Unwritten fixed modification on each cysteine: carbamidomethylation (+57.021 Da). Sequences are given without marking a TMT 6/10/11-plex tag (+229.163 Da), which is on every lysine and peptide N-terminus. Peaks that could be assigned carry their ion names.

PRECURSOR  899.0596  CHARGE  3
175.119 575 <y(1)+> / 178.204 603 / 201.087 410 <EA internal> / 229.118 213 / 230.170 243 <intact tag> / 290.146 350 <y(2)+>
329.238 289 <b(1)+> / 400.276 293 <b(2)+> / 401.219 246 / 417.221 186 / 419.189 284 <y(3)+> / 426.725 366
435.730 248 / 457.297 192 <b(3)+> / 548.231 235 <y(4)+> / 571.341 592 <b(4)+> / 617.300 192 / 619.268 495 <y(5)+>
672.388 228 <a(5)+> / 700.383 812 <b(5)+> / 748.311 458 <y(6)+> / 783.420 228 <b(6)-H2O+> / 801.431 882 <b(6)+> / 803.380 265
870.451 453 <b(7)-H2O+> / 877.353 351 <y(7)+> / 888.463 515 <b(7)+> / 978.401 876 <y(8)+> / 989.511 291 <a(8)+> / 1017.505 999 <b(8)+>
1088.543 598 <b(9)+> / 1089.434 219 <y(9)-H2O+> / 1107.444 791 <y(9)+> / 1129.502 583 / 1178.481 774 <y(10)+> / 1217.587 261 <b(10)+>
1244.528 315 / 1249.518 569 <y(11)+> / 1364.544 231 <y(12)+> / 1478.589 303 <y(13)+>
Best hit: VAGNETSEAENDAAETEEAEEDR 0.99
PTMs: only the fixed ones; Theoretical neutral mass: 2694.1579 Da; Bonds covered: 22 of 22; Protein: Thyroid hormone-inducible hepatic protein (Thrsp, Q62264); Protein positions: 84-106; Protein's organism: Mus musculus; Precursor neutral mass: 2694.157 Da

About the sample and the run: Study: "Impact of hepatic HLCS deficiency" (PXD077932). Species sampled: Mus musculus. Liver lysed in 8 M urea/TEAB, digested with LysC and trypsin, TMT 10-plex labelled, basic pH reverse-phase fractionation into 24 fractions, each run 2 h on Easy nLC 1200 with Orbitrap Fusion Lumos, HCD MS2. Experimental condition: run type: fraction series; material: liver; genotype: Hlcs floxed; time: 24 h fasted; tmt mix: eGFP-injected control and iCre-injected Hlcs liver knockout; fraction: 23. enzyme=trypsin. Data were collected with HCD fragmentation on Orbitrap Fusion Lumos.